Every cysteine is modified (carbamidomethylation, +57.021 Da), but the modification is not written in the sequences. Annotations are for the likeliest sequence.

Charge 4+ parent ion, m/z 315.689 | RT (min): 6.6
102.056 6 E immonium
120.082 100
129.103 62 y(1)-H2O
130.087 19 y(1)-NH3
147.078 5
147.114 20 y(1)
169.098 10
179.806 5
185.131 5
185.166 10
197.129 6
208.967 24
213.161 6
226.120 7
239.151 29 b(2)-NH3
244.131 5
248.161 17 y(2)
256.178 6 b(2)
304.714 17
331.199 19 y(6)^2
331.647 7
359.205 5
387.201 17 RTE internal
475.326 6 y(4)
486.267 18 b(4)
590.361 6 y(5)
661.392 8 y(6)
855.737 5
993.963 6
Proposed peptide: VRTELADKVTK, 0.99
Modifications: none
Chemical formula: C54H98N16O18
Share of listed intensity explained: 51%
Bond coverage: 7 of 10
Taxon: Homo sapiens
Order taken from the database: V1-R2, T3-E4, K8-V9

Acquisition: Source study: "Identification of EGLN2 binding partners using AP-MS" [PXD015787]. Source organism: Homo sapiens. Sample conditions: material: cell lysate GST pull-down; extract: GST affinity purification, tryptic peptides. Digestion was done with trypsin. The instrument in this experiment was Q Exactive; ions were fragmented by HCD.